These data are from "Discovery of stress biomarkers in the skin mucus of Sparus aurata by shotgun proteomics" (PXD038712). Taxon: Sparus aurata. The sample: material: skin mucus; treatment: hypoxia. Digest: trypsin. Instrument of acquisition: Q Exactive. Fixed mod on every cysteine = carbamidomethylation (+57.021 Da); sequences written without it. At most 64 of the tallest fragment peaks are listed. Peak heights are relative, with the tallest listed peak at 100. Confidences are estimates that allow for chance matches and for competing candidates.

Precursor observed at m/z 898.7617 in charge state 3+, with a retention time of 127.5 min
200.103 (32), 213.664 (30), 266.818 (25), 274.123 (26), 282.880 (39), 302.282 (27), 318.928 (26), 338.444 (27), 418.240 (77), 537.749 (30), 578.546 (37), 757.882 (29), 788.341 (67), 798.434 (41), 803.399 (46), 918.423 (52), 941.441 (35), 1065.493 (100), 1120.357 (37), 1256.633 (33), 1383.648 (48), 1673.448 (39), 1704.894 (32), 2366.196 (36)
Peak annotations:
- y4, 418.240
- y9, 803.399
- y10 +D, 918.423
- y11 +F, 1065.493
- b2 +AQ, 200.103
- b9, 941.441
- b13, 1383.648
Rank 1: AQALDRDGNLVDDFVFDGGVGDVGSR
Confidence: high, 90%
Other candidates: none
Modifications: none; Chemical formula: C114H176N34O42; Monoisotopic mass: 2693.2681 Da; Error: -1.8 ppm; Share of listed intensity explained: 40%; Cleavages seen: 7 of 25; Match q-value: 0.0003; Order taken from the database: A1-Q2, A3-N9, L10-D13, F14-V15, G18-D22, V23-R26